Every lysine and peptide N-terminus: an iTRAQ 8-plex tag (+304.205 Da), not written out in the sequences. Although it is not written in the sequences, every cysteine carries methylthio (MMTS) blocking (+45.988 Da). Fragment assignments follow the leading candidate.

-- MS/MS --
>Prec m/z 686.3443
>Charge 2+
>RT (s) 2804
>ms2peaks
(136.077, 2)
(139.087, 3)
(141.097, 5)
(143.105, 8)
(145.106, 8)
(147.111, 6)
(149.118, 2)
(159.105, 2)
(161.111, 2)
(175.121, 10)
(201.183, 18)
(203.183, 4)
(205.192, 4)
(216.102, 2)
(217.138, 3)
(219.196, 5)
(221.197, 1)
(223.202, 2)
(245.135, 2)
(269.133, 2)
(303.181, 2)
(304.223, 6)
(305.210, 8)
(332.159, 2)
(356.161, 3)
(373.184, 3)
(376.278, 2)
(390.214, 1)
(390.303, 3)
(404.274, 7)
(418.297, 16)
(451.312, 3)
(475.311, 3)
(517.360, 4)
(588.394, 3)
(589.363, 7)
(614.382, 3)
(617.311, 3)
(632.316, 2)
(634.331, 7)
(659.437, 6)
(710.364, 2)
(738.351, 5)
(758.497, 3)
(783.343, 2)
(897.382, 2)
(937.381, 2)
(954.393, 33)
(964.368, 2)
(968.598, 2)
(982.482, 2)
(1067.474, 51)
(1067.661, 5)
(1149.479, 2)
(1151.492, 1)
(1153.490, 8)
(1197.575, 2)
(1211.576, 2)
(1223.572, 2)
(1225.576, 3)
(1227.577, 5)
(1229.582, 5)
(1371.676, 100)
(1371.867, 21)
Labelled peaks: 175.121 = y1 +R, 303.181 = y2 +Q, 390.214 = y3 +S, 634.331 = y5 +PF, 783.343 = y6 +C, 897.382 = y7 +N, 954.393 = y8 +G, 418.297 = b1 +I, 475.311 = b2 +G, 589.363 = b3 +N, 738.351 = b4 +C, 982.482 = b6 +PF, 1197.575 = b8 +SQ, 373.184 = y3-NH3, 617.311 = y5-NH3, 937.381 = y8-NH3, 390.303 = a1, 710.364 = a4, 332.159 = int. PFS
Leading candidate: IGNCPFSQR
Confidence in the match: secure, 99%
Molecular formula: C51[13C]7H94N17[15N]O16S2; Error: -0.1 ppm; Explained intensity: 24%; Neutral mass: 1370.674 Da; Residues the ladder does not order: P5-F6

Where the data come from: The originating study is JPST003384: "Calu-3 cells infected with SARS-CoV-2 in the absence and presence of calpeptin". The origin of the sample is Homo sapiens. Experimental condition: strain: Calu-3; material: cells. The protease here was trypsin. Which instrument? TripleTOF 5600.